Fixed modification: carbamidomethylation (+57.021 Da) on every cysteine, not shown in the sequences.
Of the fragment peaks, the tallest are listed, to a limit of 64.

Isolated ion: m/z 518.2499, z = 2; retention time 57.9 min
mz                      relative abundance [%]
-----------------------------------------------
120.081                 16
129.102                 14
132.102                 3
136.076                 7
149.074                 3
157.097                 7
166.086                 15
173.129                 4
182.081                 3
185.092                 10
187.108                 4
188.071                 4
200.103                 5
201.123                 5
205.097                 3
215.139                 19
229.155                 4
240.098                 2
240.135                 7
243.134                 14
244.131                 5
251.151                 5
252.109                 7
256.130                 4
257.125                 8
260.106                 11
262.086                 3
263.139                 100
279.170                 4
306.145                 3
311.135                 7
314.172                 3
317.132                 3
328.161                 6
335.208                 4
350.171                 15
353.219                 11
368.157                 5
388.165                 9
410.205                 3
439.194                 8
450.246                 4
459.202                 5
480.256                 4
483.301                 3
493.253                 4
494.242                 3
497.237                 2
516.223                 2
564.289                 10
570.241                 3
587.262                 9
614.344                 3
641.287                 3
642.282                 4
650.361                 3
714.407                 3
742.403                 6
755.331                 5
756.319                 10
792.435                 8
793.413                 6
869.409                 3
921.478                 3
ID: MQQAGAVSPF (confidence 99%)
Calculated monoisotopic mass: 1034.4855 Da | Precursor error: -0.3 ppm | Share of listed intensity explained: 42% | Backbone bonds with an ion: 8 of 9 | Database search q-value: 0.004 | Taxon: Homo sapiens | Measured neutral mass: 1034.485 Da | Peptide ends: one end was not made by the enzyme | Order not shown by the fragments: M1-Q2
Matched peaks: 120.081 = imm F, 166.086 = y1, 200.103 = int(AGA), 257.125 = int(QAG), 260.106 = b2, 263.139 = y2, 328.161 = int(QQA), 350.171 = y3, 388.165 = b3, 459.202 = b4, 516.223 = b5, 587.262 = b6

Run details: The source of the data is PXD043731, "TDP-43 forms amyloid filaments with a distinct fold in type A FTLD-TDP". Biological source: Homo sapiens. The study determines cryo-EM structures of assembled TDP-43 filaments from prefrontal cortex of individuals with type A FTLD-TDP. Mass spectrometry of the sarkosyl-insoluble, pronase-treated filament fraction was used to identify post-translational modifications of assembled TDP-43. The two runs are STAGE-tip fractions of chymotryptic digests; there is no control group. The enzyme used for digestion was chymotrypsin. Precursors were fragmented using HCD; instrument: Orbitrap Eclipse.